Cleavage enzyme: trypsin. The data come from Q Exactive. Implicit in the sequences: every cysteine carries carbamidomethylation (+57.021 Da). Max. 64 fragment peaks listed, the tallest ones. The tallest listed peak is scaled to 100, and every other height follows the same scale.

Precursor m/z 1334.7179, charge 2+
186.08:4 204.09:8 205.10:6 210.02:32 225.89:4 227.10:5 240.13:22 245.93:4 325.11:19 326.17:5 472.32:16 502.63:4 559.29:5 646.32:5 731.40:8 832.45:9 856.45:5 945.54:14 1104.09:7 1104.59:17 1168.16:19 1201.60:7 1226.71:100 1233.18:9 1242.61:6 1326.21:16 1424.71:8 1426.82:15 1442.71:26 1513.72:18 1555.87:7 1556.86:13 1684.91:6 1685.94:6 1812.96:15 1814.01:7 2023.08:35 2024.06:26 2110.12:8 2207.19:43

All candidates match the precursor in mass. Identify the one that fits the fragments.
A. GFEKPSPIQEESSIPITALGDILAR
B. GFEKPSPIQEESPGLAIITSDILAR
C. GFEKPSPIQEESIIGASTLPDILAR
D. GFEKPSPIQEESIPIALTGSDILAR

The answer is D, GFEKPSPIQEESIPIALTGSDILAR.

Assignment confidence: 99%
Assigned peaks:
y4: 472.32
y7 +GSD: 731.40
y8 +T: 832.45
y9 +L: 945.54
y12 +PIA: 1226.71
y14 +SI: 1426.82
y15 +E: 1555.87
y16 +E: 1684.91
y17 +Q: 1812.96
y19 +PI: 2023.08
y20 +S: 2110.12
y21 +P: 2207.19
y21^2+: 1104.09
y22^2+ +K: 1168.16
b2 +GF: 205.10
b5 +EKP: 559.29
b6 +S: 646.32
b8 +PI: 856.45
b11 +QEE: 1242.61
b13 +SI: 1442.71
b13-H2O: 1424.71
parent-NH3^2+: 1326.21
y21^2+ isotope: 1104.59